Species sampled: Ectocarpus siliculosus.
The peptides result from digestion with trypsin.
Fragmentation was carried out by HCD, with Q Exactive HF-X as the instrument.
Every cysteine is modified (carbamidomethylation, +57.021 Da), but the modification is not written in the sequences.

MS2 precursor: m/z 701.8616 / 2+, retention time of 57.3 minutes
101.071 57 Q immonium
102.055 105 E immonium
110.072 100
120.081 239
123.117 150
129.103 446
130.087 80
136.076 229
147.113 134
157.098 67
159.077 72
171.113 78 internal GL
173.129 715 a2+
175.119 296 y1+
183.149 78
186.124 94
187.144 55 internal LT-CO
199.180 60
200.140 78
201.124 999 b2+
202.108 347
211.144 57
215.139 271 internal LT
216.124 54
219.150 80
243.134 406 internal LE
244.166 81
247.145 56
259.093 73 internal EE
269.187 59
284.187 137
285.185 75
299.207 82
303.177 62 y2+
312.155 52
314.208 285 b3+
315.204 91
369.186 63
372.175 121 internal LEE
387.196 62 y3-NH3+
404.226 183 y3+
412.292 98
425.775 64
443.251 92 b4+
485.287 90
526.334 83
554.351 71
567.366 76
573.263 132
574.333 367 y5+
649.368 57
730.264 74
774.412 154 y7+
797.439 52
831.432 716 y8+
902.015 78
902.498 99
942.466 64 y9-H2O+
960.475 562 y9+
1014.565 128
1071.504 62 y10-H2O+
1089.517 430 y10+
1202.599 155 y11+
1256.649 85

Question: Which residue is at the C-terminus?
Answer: Arginine, i.e. R.

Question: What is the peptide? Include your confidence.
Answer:
1. SLLEEGAEGLTQR (near certain, 99%)

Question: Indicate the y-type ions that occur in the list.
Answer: y1, y2, y3, y5, y7, y8, y9, y10 and y11.

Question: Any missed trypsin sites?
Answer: Missed sites: 0.